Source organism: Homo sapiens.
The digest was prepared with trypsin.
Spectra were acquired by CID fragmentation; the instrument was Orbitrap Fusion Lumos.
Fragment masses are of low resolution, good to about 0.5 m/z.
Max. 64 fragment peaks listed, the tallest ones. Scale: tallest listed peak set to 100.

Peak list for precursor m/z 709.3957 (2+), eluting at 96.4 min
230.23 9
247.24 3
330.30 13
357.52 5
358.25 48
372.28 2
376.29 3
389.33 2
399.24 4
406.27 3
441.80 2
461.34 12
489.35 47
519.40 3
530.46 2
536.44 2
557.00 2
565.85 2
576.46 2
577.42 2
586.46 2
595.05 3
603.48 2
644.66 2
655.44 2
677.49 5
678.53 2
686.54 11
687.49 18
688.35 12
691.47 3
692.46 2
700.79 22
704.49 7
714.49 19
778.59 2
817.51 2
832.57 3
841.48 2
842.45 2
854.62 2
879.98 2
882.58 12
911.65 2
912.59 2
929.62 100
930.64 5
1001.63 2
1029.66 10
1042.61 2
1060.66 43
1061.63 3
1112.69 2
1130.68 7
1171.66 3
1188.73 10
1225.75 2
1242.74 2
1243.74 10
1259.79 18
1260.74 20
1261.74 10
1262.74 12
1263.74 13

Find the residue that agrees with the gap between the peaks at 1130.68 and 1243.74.
The match is leucine or isoleucine (L/I): gap 113.06, residue mass 113.08.

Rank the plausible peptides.
- [TMT6plex]-QMPQPAFTLR [confident]

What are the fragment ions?
929.62: y8
358.25: b1
489.35: b2
1060.66: y9
700.79: precursor-H2O^2
714.49: b4
687.49: y6-NH3
330.30: a1
882.58: b6
461.34: a2
686.54: a4 or y6-H2O
1243.74: b9
1029.66: b7
1130.68: b8
704.49: y6
930.64: y8 M+1
832.57: y7
519.40: y4-NH3
1061.63: y9 M+1
1042.61: y9-H2O
586.46: b3
1001.63: a7
536.44: y4
912.59: y8-NH3
1225.75: b9-H2O
1112.69: b8-H2O
389.33: y3
372.28: y3-NH3

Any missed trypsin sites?
Count: 0.

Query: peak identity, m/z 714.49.
Peak m/z 714.49 -> b4: the first 4 residues (QMPQ), charge 1+.

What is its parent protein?
Isoform B of Caspase-10 (CASP10, Q92851-2), residues 456 to 465; it is shared, with other genes numbering 1.